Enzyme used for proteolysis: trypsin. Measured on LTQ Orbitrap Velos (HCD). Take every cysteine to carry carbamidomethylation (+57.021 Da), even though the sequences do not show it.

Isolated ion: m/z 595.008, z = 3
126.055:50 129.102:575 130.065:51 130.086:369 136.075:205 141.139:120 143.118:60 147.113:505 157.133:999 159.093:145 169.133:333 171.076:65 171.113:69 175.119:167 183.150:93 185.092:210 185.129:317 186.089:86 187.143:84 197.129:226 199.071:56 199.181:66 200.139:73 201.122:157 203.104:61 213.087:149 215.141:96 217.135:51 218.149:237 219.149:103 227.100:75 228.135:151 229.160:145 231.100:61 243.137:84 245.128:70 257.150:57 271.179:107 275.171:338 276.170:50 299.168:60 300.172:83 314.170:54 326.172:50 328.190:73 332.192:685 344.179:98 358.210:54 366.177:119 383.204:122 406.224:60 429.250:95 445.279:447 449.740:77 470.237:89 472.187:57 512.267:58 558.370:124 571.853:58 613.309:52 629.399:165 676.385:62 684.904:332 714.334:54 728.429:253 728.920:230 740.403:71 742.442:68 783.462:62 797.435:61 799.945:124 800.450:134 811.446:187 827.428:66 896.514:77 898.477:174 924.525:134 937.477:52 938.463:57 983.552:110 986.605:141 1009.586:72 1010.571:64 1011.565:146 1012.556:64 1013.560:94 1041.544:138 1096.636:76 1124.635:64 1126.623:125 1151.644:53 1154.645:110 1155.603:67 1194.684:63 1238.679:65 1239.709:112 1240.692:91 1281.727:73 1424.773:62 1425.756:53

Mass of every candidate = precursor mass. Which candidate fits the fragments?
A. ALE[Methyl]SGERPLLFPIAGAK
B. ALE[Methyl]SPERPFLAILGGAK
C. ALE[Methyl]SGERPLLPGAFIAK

B, i.e. ALE[Methyl]SPERPFLAILGGAK.

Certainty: fairly confident, 90%
Fragment matches: 129.102: y1-18; 130.086: y1-17; 143.118: internal LG-28; 147.113: y1; 157.133: a2; 171.113: internal LG; 185.092: internal SP; 185.129: b2; 186.089: internal GGA; 200.139: y2-18; 201.122: y2-17; 203.104: internal E[Methyl]S-28; 213.087: internal E[Methyl]S-18; 217.135: internal PF-28; 218.149: y2; 228.135: internal LGG; 231.100: internal E[Methyl]S; 245.128: internal PF; 257.150: internal LE[Methyl]; 275.171: y3; 328.190: b3; 332.192: y4; 358.210: internal PFL; 383.204: internal PER; 429.250: internal PFLA; 445.279: y5; 470.237: internal SPER; 512.267: b5; 558.370: y6; 571.853: y11^2+; 629.399: y7; 676.385: y13-17^2+; 684.904: y13^2+; 728.429: y14^2+; 799.945: y15^2+; 800.450: y15^2+ isotope; 986.605: y10; 1041.544: b9